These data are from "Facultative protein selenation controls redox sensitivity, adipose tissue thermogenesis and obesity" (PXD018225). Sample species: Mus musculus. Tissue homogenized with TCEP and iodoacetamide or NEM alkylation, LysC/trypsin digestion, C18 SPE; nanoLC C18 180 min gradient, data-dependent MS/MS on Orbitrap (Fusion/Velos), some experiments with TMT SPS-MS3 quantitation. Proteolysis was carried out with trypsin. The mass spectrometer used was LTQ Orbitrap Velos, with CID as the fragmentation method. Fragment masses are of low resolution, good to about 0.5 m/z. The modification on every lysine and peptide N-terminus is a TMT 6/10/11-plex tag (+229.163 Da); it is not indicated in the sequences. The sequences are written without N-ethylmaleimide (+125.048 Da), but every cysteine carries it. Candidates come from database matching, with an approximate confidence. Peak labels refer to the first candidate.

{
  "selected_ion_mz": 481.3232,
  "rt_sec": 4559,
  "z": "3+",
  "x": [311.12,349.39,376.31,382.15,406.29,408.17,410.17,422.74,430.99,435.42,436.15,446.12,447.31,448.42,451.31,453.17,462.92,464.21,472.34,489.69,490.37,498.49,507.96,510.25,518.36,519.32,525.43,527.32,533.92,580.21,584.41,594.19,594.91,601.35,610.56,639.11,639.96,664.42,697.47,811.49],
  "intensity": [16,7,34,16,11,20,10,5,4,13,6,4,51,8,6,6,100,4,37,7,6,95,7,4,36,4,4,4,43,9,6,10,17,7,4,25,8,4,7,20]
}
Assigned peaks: 376.31 [y1+] | 447.31 [y2+] | 518.36 [y3+] | 584.41 [b3+] | 697.47 [b4+] | 349.39 [b4++] | 811.49 [b5+] | 406.29 [b5++] | 462.92 [b6++] | 498.49 [b7++] | 533.92 [b8++] | 448.42 [y2+ isotope] | 519.32 [y3+ isotope]
Best candidate: LQILNLAAK (confidence 99%)
Modifications: only the fixed ones; Elemental formula: C61[13C]8H122N14[15N]2O16; Mass error: +3.0 ppm; Matched intensity: 62%; Cleavages seen: 6 of 8; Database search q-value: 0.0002; From protein: AP-3 complex subunit beta-1 (Ap3b1, Q9Z1T1); Species: Mus musculus